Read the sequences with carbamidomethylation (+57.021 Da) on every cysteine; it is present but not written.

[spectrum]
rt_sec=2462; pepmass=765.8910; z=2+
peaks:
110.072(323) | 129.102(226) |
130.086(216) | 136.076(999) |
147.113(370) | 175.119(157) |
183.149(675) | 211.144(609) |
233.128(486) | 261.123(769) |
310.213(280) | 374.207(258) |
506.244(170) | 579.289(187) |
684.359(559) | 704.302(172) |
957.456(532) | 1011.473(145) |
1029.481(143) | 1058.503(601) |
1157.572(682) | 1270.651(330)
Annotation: y1 = 147.113 | y7 = 704.302 | y9 = 957.456 | y10 = 1058.503 | y11 = 1157.572 | y11^2+ = 579.289 | y12 = 1270.651 | y13^2+ = 684.359 | b2 = 261.123 | b3 = 374.207 | y1-18 = 129.102 | y1-17 = 130.086 | a2 = 233.128 | int(PI-28) = 183.149 | int(PI) = 211.144 | int(PIV) = 310.213 | Y immonium = 136.076
ID: YPIVTPRPACGGDK [almost certain, 99%]
Formula: C67H107N19O20S | Theoretical neutral mass: 1529.7660 Da | Mass error: +0.9 ppm | Bonds covered: 7 of 13 | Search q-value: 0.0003 | Protein: Aggrecan core protein (ACAN, F7C3C6) | Order taken from the database: P6-R7, P8-D13

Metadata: Sample origin: Equus caballus. The protease used was trypsin. Acquisition instrument: Q Exactive.